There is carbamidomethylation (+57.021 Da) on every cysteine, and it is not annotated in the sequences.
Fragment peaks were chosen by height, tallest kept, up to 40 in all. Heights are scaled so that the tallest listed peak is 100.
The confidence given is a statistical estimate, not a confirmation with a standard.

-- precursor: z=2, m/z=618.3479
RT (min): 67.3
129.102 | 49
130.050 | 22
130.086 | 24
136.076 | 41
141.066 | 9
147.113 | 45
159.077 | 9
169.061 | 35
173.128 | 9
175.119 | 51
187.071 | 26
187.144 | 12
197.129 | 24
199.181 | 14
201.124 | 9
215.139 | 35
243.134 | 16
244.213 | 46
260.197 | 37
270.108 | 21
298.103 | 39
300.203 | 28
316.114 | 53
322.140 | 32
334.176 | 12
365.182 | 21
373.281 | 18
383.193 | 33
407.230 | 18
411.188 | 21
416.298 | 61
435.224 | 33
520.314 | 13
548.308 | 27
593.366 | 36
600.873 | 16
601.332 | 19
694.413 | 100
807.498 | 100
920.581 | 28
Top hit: EGEILTGYIIK
Estimated probability: 99%
Theoretical neutral mass: 1234.6809 Da; Precursor mass error: +0.3 ppm; Matched intensity: 66%; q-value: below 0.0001; Neutral mass: 1234.681 Da; Order not shown by the fragments: E1-G2, G7-Y8
Annotation:
129.102 | 49 y1-H2O
130.050 | 22 none
130.086 | 24 y1-NH3
136.076 | 41 immonium Y
141.066 | 9 none
147.113 | 45 y1
159.077 | 9 a2
169.061 | 35 b2-H2O
173.128 | 9 none
175.119 | 51 none
187.071 | 26 b2
187.144 | 12 internal-LT-CO
197.129 | 24 internal-LT-H2O
199.181 | 14 none
201.124 | 9 none
215.139 | 35 internal-LT
243.134 | 16 internal-EI
244.213 | 46 none
260.197 | 37 y2
270.108 | 21 none
298.103 | 39 b3-H2O
300.203 | 28 none
316.114 | 53 b3
322.140 | 32 internal-TGY
334.176 | 12 internal-GYI
365.182 | 21 none
373.281 | 18 y3
383.193 | 33 none
407.230 | 18 none
411.188 | 21 b4-H2O
416.298 | 61 none
435.224 | 33 internal-LTGY
520.314 | 13 none
548.308 | 27 none
593.366 | 36 y5
600.873 | 16 none
601.332 | 19 none
694.413 | 100 y6
807.498 | 100 y7
920.581 | 28 y8

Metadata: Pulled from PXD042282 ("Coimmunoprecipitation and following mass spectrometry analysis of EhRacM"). The biological source of the sample is Entamoeba histolytica HM-1:IMSS. Sample conditions: strain: HM-1:IMSS; material: trophozoites; genotype: HA-EhRacM overexpression; treatment: DSP crosslinking; medium: BIS medium; extract: anti-HA co-immunoprecipitation eluate. Proteins were subjected to digestion with trypsin. The peptides were measured on Orbitrap Fusion Lumos.